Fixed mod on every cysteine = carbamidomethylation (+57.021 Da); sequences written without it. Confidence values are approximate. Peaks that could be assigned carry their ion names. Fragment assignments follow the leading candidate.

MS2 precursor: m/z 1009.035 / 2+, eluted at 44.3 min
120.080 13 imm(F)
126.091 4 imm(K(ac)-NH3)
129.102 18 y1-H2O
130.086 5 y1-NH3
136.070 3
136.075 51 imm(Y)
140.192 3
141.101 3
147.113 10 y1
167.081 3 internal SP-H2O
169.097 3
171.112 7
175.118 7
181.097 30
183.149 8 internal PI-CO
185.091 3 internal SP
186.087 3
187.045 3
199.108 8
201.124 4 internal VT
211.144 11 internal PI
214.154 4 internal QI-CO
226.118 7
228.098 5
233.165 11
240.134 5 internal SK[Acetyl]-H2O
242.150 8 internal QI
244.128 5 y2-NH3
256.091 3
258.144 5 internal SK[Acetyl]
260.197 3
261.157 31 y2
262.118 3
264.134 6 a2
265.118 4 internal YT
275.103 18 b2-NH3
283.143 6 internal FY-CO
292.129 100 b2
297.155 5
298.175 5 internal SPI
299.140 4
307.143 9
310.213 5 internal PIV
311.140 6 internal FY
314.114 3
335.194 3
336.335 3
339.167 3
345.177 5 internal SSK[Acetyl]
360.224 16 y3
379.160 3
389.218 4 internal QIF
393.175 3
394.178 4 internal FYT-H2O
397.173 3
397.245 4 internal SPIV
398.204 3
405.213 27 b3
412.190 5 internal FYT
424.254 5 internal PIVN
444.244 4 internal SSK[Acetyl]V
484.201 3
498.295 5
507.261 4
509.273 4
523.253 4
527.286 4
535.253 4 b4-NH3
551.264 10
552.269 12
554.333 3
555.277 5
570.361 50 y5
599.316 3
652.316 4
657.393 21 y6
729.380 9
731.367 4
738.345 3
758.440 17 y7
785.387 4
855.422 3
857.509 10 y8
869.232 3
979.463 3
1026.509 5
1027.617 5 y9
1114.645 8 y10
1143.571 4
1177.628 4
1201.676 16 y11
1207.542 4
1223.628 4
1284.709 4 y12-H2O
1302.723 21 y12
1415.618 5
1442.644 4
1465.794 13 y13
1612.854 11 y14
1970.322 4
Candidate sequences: {"YQIFYTSSK[Acetyl]VTSPIVNK": "good, 90%"}
PTMs: acetylation on K9
Chemical formula: C94H145N21O28
Calculated mass: 2016.0568 Da
Bond coverage: 14 of 16
Stretches of unproven order: Y1-Q2, P13-I14

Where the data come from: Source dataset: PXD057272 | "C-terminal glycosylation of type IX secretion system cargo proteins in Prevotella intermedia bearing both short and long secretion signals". Sample organism: Prevotella intermedia ATCC 25611 = DSM 20706. Conditions of this sample: strain: ATCC 25611; medium: brain-heart infusion and tryptic soy broth with hemin, vitamin K and cysteine; time: 24 h growth. Protein digestion was performed with trypsin. The mass spectrometer used for acquisition was Orbitrap Fusion Lumos.